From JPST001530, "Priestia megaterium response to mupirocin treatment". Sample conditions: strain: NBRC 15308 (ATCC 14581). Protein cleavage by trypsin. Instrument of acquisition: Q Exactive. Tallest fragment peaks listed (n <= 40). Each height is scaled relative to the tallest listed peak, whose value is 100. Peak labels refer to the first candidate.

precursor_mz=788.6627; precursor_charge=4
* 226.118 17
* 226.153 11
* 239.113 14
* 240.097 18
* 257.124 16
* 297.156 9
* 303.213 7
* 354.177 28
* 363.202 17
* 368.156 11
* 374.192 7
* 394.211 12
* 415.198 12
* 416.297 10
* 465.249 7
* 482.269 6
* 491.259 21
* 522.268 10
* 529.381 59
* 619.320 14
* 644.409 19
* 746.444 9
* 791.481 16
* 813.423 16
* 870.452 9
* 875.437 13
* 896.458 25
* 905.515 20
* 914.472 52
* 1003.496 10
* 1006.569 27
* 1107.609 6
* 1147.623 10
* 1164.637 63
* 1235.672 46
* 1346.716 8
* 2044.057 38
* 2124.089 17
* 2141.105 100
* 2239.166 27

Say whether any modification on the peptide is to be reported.
The answer is no.

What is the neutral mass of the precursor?
That works out to 3150.622 Da: (m/z − 1.00728) × 4.

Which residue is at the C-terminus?
Arginine [R].

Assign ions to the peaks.
303.213 y2 | 416.297 y3 | 529.381 y4 | 644.409 y5 | 791.481 y6 | 905.515 y7 | 1006.569 y8 | 1107.609 y9 | 1164.637 y10 | 1235.672 y11 | 2044.057 y18 | 2141.105 y19 | 226.153 b2 | 482.269 b4 | 813.423 b7 | 914.472 b8 | 1346.716 y12-17 | 2124.089 y19-17 | 465.249 b4-17 | 896.458 b8-18 | 226.118 int. PQ | 257.124 int. QQ | 297.156 int. PAQ | 354.177 int. PQQ | 363.202 int. PPPA | 491.259 int. PPPAQ | 522.268 int. PPAQQ | 619.320 int. PPPAQQ

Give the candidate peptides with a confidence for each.
KPQQPSFTPPPAQQQQQAGTTNFDILKR, probability 0.99